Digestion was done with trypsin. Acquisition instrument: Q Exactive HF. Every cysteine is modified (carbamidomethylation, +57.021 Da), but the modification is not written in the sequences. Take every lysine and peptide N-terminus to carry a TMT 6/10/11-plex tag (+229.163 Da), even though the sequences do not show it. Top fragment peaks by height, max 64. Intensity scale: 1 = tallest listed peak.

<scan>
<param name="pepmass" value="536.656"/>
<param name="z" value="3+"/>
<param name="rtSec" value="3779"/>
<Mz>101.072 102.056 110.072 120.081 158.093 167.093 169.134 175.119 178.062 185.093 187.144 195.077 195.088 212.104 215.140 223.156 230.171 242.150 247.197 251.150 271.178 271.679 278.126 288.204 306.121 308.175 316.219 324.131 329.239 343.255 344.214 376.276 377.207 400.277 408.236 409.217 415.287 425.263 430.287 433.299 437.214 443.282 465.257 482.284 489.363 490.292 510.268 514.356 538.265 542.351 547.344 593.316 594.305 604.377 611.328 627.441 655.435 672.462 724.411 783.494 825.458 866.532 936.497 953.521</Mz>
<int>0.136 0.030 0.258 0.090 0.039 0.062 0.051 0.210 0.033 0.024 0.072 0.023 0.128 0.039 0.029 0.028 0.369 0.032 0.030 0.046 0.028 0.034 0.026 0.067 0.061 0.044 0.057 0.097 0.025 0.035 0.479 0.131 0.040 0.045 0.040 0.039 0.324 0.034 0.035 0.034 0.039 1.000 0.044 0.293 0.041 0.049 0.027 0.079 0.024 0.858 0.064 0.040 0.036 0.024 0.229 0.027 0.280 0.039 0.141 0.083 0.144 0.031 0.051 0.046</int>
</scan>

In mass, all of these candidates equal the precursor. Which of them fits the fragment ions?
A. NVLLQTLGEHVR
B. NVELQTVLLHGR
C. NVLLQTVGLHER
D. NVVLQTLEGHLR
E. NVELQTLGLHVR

Candidate D.

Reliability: near certain
Explained peaks: 443.282 is b2; 542.351 is b3; 344.214 is b1; 230.171 is tag ion; 415.287 is a2; 482.284 is y4; 655.435 is b4; 110.072 is imm(H); 611.328 is y5; 175.119 is y1; 825.458 is y7; 724.411 is y6; 101.072 is imm(Q); 195.088 is internal GH; 324.131 is internal EGH; 783.494 is b5; 514.356 is a3; 187.144 is internal TL-CO; 288.204 is y2; 167.093 is internal GH-CO; 306.121 is internal EGH-H2O; 316.219 is a1; 936.497 is y8-NH3; 953.521 is y8; 251.150 is internal HL; 465.257 is y4-NH3; 593.316 is y5-H2O; 408.236 is y3-NH3; 437.214 is internal LEGH; 158.093 is y1-NH3; 594.305 is y5-NH3; 425.263 is y3; 242.150 is internal LQ; 866.532 is b6-H2O; 102.056 is imm(E); 215.140 is internal TL; 223.156 is internal HL-CO; 271.178 is y2-NH3; 627.441 is a4